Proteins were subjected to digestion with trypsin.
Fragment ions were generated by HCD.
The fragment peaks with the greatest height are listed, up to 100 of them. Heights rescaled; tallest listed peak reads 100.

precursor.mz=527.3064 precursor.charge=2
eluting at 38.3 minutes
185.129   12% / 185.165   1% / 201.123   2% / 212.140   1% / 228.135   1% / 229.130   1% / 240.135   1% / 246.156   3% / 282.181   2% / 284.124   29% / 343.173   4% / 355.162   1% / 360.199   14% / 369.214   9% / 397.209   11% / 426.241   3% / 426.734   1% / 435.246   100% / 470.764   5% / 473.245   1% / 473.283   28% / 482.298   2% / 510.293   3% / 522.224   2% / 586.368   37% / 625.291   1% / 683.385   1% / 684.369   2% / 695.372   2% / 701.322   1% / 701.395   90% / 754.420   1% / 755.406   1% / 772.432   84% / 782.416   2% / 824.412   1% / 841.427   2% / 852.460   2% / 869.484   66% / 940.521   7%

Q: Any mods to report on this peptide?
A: No, nothing to report.

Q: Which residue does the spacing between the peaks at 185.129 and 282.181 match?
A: Taking the difference yields 97.052, in agreement with proline (P), residue mass 97.053.

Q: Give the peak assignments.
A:
| m/z | ion |
|---|---|
| 246.156 | y2 +AR |
| 360.199 | y3 +N |
| 473.283 | y4 +I |
| 586.368 | y5 +L |
| 701.395 | y6 +D |
| 772.432 | y7 +A |
| 869.484 | y8 +P |
| 435.246 | y8++ |
| 940.521 | y9 +A |
| 470.764 | y9++ |
| 185.129 | b2 +IA |
| 282.181 | b3 +P |
| 229.130 | y2-NH3 |
| 343.173 | y3-NH3 |
| 683.385 | y6-H2O |
| 684.369 | y6-NH3 |
| 754.420 | y7-H2O |
| 755.406 | y7-NH3 |
| 852.460 | y8-NH3 |
| 426.241 | y8-H2O++ |
| 426.734 | y8-NH3++ |
| 228.135 | internal-IN |
| 240.135 | internal-APA |
| 284.124 | internal-PAD |
| 355.162 | internal-APAD |
| 397.209 | internal-PADL |
| 510.293 | internal-PADLI |

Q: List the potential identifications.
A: IAPADLINAR 0.99

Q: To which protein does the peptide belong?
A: DNA-directed RNA polymerase subunit beta (rpoB, Q8KG15), residues 475 to 484.

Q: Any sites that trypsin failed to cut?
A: Missed cleavages: none.